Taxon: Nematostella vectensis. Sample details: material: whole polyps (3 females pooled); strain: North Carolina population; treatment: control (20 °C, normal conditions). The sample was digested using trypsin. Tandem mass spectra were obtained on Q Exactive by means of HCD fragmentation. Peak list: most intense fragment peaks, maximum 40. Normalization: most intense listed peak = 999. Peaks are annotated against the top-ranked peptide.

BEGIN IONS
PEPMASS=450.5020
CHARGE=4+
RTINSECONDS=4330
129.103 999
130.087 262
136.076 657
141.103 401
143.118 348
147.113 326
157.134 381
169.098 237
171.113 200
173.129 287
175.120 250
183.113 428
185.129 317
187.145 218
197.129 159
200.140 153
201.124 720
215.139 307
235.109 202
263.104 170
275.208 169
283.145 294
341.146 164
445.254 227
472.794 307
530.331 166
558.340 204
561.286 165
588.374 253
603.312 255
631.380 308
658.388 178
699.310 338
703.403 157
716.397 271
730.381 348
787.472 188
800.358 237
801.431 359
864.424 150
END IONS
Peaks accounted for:
mz,ion
147.113,y1+
275.208,y2+
703.403,y6+
129.103,y1-H2O+
130.087,y1-NH3+
200.140,a2+
Candidate: QVQVKPDMGLEDALKK 0.60
Observed mass: 1797.979 Da